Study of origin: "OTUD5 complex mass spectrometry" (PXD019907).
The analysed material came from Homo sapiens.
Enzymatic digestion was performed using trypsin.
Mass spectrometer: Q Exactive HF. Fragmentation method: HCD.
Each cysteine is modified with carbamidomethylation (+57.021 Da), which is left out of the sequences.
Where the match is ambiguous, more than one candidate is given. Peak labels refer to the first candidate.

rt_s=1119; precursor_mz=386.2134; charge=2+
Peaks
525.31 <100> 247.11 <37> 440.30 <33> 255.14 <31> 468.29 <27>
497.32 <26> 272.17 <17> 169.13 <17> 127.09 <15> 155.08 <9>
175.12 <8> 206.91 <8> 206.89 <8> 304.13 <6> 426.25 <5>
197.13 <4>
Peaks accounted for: y1 175.12 | y2 272.17 | y4 426.25 | y5 525.31 | b2 247.11 | y2-NH3 255.14 | internal PG-CO 127.09 | internal PG 155.08 | internal VP-CO 169.13 | internal VP 197.13
Best candidate: VM[Oxidation]VPGPR, probability 98%
Elemental formula: C33H58N10O9S; Intensity explained: 69%; Cleavages seen: 4 of 6; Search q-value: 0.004; Taxon: Homo sapiens; Precursor neutral mass: 770.412 Da